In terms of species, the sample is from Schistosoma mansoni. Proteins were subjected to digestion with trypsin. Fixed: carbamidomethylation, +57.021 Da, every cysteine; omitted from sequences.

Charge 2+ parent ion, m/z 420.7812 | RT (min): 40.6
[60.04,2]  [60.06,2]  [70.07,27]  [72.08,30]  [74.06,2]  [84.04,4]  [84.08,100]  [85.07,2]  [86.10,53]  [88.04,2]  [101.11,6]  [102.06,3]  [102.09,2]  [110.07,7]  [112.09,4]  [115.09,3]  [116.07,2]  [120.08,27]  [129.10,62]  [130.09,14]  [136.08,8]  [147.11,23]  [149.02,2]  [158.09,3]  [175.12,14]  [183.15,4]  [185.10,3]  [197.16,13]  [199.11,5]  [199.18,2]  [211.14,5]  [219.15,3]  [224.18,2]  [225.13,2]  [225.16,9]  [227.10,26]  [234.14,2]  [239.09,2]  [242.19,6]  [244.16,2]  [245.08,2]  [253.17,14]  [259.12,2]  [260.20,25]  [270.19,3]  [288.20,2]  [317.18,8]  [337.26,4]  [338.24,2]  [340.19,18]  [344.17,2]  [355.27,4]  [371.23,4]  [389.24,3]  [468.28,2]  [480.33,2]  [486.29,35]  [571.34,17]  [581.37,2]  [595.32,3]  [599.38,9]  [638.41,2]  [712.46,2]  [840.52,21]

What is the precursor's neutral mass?
The calculation (m/z − 1.00728) × 2 returns 839.548 Da.

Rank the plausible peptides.
KLIPELK - almost certain

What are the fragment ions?
70.07  P immonium
84.04  E-H2O immonium
84.08  K-NH3 immonium
86.10  L/I immonium
101.11  a1
102.06  E immonium
129.10  y1-H2O
130.09  y1-NH3
147.11  y1
224.18  b2-H2O
225.16  b2-NH3
242.19  b2
260.20  y2
337.26  b3-H2O
338.24  b3-NH3
340.19  internal-IPE
355.27  b3
371.23  y3-H2O
389.24  y3
468.28  y4-H2O
486.29  y4
581.37  b5
599.38  y5
712.46  y6

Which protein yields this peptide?
Malate dehydrogenase (G4VBJ0), residues 319 to 325.

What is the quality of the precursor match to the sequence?
Theoretical m/z = 420.7813, thus error = -0.2 ppm.